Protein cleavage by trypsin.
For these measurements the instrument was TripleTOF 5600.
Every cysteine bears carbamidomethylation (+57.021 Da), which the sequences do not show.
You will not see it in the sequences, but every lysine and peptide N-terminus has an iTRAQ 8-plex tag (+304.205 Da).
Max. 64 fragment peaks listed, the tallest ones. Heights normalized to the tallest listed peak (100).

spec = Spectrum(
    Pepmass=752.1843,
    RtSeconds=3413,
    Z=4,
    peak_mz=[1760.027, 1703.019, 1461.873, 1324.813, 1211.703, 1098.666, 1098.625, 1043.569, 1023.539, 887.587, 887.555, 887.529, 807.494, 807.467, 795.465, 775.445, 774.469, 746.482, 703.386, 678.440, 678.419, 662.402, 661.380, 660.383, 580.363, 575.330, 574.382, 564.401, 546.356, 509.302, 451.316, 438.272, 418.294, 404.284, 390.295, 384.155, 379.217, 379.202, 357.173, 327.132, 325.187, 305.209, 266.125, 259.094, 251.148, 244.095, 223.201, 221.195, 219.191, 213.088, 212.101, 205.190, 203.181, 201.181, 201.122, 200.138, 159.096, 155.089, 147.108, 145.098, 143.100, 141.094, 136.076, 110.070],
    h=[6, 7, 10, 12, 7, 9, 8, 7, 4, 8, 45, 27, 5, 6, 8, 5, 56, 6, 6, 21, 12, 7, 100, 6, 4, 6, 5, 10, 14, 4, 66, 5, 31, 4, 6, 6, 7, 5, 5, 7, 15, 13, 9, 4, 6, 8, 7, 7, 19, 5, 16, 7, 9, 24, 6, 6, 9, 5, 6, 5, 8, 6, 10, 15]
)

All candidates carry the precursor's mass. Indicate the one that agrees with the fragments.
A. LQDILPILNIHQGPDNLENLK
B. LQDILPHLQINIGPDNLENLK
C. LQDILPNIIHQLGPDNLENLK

Selected: C, LQDILPNIIHQLGPDNLENLK.

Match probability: 0.99
Fragment matches: y1 +K (451.316), y2 +L (564.401), y3 +N (678.440), y4 +E (807.494), y7^2 +DNL (575.330), b1 +L (418.294), b2 +Q (546.356), b3 +D (661.380), b4 +I (774.469), b5 +L (887.555), b7 +PN (1098.666), b9 +II (1324.813), b10 +H (1461.873), b11^2 +Q (795.465), b12 +L (1703.019), b13 +G (1760.027), b16^2 +PDN (1043.569), y6-NH3^2 (509.302), a1 (390.295), internal PN (212.101), internal PD (213.088), internal QD (244.095), internal IH (251.148), internal HQ (266.125), internal LPN (325.187), internal PDN (327.132), internal ILPN (438.272), internal PNIIHQ (703.386), Imm-H (110.070)